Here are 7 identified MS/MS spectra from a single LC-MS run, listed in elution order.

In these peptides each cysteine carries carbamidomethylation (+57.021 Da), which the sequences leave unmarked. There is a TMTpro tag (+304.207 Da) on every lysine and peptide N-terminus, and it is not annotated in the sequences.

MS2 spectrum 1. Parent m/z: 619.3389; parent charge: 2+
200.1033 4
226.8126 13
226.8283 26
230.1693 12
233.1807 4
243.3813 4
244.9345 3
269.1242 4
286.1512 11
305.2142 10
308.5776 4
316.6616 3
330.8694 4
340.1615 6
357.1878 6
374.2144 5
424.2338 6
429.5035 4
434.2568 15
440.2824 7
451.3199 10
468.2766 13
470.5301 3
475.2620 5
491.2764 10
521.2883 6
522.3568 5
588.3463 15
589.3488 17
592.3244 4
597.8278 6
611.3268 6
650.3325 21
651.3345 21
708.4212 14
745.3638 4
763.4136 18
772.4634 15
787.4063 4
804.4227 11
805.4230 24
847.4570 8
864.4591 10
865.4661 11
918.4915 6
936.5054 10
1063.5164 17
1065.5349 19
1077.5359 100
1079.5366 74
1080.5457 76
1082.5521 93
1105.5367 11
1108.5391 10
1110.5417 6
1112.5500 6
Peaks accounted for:
mz,ion
374.21,y3
475.26,y4
588.35,y5
804.42,y7
434.26,b1
521.29,b2
650.33,b3
763.41,b4
864.46,b5
286.15,y2-NH3
357.19,y3-NH3
305.21,cleaved tag
Candidates, best first:
1) ESEITAQR: 0.90
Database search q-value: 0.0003

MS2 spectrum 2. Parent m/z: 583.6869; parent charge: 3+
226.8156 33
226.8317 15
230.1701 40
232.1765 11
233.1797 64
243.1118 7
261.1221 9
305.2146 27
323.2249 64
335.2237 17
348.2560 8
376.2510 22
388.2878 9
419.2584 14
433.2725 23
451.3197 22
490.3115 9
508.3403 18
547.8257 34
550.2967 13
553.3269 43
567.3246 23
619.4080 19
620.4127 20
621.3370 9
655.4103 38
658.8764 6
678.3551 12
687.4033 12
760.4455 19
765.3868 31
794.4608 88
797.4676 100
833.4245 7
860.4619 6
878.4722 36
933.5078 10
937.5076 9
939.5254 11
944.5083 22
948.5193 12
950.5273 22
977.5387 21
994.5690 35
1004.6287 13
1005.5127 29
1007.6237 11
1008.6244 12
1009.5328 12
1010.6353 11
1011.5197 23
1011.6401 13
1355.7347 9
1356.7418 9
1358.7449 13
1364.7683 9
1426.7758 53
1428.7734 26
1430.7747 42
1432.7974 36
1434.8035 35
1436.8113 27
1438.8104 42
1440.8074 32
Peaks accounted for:
mz,ion
451.32,y1
508.34,y2
655.41,y3
687.40,y7(2+)
376.25,b1
433.27,b2
490.31,b4(2+)
547.83,b5(2+)
348.26,a1
305.21,cleaved tag
Candidates, best first:
1) AGNKDFGK: 0.90
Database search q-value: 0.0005

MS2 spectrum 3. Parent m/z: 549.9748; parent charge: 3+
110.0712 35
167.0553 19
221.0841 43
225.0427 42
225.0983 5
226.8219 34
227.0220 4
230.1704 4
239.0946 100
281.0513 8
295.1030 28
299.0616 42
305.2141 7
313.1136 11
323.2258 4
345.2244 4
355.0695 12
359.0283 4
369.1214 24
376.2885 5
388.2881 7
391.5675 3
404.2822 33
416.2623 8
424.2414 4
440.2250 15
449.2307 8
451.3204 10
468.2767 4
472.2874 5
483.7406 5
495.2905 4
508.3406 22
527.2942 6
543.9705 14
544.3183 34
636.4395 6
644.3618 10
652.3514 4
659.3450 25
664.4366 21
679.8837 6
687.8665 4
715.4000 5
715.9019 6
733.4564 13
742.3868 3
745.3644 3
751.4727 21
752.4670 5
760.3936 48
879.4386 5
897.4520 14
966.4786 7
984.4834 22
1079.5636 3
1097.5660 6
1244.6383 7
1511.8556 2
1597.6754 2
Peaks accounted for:
mz,ion
345.22,y3
416.26,y4
544.32,y5
659.35,y6
760.39,y7
897.45,y8
449.23,y8(2+)
984.48,y9
1097.57,y10
1244.64,y11
404.28,b1
664.44,b3
751.47,b4
495.29,b6(2+)
652.35,b9(2+)
687.87,b10(2+)
527.29,y5-NH3
742.39,y7-H2O
879.44,y8-H2O
440.23,y8-H2O(2+)
966.48,y9-H2O
483.74,y9-H2O(2+)
1079.56,y10-H2O
733.46,b4-H2O
376.29,a1
636.44,a3
543.97,prec-H2O(3+)
225.10,SH internal
110.07,immonium H
305.21,cleaved tag
Candidates, best first:
1) VFISHTDQAAVR: 0.99
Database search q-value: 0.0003

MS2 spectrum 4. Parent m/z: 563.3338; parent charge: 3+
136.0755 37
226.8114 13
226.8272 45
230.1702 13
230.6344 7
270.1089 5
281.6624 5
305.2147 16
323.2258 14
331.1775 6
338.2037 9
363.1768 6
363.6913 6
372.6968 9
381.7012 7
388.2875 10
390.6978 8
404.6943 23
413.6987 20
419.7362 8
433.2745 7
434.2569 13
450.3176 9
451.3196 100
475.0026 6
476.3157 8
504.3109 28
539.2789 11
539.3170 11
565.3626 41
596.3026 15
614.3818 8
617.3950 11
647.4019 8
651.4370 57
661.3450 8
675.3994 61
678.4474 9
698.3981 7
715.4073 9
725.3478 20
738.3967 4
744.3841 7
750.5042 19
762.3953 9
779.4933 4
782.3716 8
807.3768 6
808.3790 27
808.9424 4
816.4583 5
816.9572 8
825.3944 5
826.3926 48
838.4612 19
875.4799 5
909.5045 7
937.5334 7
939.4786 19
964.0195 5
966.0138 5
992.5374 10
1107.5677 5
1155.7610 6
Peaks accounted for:
mz,ion
451.32,y1
565.36,y2
678.45,y3
779.49,y4
434.26,b1
675.40,b3
838.46,b4
909.50,b5
992.54,b6-H2O
647.40,a3
136.08,immonium Y
305.21,cleaved tag
Candidates, best first:
1) EQLYATLNK: 0.99
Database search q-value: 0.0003

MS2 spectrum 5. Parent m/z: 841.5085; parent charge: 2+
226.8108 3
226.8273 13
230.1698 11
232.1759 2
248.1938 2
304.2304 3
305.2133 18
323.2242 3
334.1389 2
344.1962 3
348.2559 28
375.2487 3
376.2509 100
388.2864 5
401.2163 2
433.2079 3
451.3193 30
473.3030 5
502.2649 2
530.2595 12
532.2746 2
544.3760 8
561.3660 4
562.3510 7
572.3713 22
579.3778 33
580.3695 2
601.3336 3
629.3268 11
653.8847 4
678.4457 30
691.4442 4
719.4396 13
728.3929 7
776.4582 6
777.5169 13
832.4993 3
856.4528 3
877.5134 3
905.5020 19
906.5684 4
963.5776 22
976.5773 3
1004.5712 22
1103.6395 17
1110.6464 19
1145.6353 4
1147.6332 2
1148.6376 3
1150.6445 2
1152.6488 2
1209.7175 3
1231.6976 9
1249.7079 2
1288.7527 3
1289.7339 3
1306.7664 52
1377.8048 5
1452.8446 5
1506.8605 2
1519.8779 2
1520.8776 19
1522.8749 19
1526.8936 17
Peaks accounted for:
mz,ion
451.32,y1
579.38,y2
678.45,y3
777.52,y4
963.58,y6
1110.65,y7
1209.72,y8
1306.77,y9
653.88,y9(2+)
376.25,b1
473.30,b2
572.37,b3
719.44,b4
776.46,b5
905.50,b6
1004.57,b7
1103.64,b8
1231.70,b9
561.37,y2-H2O
562.35,y2-NH3
1288.75,y9-H2O
1289.73,y9-NH3
348.26,a1
544.38,a3
691.44,a4
877.51,a6
976.58,a7
832.50,prec-H2O(2+)
334.14,FGE internal
344.20,PVF internal
401.22,PVFG internal
433.21,VFGE internal
530.26,PVFGE internal
629.33,PVFGEV internal
305.21,cleaved tag
Candidates, best first:
1) APVFGEVVQK: 0.99
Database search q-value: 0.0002

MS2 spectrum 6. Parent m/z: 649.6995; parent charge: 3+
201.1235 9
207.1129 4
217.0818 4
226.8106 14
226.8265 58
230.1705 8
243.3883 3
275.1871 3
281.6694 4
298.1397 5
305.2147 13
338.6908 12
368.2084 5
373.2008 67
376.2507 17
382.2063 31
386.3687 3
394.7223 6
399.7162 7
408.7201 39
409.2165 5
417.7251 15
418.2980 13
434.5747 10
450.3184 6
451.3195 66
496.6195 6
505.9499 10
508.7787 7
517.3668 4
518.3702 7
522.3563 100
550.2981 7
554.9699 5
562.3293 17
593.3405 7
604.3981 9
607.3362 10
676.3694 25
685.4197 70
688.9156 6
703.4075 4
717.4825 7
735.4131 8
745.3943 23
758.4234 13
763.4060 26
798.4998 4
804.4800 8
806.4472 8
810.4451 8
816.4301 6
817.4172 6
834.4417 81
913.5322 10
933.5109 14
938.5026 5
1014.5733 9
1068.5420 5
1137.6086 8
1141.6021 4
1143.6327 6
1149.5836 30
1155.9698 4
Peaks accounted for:
mz,ion
451.32,y1
522.36,y2
685.42,y3
798.50,y4
913.53,y5
1014.57,y6
376.25,b1
562.33,b2
676.37,b3
763.41,b4
834.44,b5
933.51,b6
1149.58,b8
745.39,b4-H2O
816.43,b5-H2O
817.42,b5-NH3
735.41,a4
806.45,a5
201.12,VT internal
217.08,TD internal
305.21,cleaved tag
Candidates, best first:
1) AWNSAVTDIYAK: 0.99
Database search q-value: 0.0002

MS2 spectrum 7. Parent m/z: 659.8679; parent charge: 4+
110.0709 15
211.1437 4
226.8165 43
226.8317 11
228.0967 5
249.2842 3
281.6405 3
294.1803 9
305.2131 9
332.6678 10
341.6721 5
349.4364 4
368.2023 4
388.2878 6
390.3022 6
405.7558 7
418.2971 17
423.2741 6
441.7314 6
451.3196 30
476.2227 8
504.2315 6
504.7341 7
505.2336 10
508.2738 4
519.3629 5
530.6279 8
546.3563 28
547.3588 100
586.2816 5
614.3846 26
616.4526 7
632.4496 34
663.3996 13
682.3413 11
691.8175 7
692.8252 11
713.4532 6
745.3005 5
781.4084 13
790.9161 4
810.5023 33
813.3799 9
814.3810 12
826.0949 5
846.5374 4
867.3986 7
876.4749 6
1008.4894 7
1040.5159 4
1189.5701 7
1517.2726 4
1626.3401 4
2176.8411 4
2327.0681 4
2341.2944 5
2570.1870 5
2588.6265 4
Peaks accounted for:
mz,ion
451.32,y1
614.38,y2
713.45,y3
810.50,y4
405.76,y4(2+)
682.34,b3
781.41,b4
1189.57,b8
1008.49,b7-H2O
305.21,cleaved tag
Candidates, best first:
1) M(ox)ETVTGSYPLTVNIPVYK: 0.90
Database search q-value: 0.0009

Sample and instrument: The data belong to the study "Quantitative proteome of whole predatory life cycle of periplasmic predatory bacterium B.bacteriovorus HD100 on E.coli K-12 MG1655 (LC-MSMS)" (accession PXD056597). The sample derives from Bdellovibrio bacteriovorus HD100. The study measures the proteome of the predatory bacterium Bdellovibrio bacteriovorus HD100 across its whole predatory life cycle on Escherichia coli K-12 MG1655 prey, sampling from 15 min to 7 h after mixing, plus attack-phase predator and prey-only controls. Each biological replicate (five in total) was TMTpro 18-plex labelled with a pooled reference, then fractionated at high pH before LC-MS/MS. Sample conditions: strain: HD100 and K-12 MG1655; material: cell pellet; genotype: wild type; medium: Ca/HEPES buffer. Protease used: trypsin. Mass spectrometer: Orbitrap Fusion Lumos.